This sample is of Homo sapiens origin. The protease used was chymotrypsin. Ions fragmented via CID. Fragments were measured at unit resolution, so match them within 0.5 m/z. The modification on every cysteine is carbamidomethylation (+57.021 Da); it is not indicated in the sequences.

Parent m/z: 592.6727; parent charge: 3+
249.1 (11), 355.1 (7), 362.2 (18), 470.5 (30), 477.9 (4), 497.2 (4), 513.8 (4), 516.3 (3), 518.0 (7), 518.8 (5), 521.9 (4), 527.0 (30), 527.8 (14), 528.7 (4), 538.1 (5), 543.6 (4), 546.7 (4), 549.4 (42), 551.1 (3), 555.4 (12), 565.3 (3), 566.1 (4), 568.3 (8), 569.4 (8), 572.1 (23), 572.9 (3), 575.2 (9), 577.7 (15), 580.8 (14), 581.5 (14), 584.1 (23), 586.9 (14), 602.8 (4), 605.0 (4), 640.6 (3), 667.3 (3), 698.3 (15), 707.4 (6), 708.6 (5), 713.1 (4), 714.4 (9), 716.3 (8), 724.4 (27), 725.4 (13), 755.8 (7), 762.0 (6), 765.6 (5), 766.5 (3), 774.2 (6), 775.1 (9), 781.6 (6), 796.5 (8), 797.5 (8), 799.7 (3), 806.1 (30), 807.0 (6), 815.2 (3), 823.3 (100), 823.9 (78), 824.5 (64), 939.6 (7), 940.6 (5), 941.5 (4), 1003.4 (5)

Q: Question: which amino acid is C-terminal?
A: L/I (leucine or isoleucine).

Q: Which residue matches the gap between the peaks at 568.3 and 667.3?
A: Spacing 99.0 -> valine (V), residue mass 99.1.

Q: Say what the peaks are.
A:
mz,ion
568.3,y5
667.3,y6 +V
724.4,y7 +G
781.6,y15(2+)
939.6,b9
470.5,b9(2+)
527.0,b10(2+) +L
555.4,b11(2+) +G
605.0,b12(2+) +V
640.6,b13(2+) +A
823.3,b16(2+) +HNN
549.4,b16(3+)
707.4,y7-NH3
249.1,y4(2+) or b5-H2O(2+)
586.9,p-H2O(3+)
725.4,y7 isotope
940.6,b9 isotope

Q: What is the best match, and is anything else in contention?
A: {"TLTKAPVDLLGVAHNNL": 0.99}

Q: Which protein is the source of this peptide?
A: Complement C4-A (C4A, P0C0L4), residues 1201 to 1217.

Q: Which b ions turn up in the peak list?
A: b9, b10, b11, b12, b13 and b16.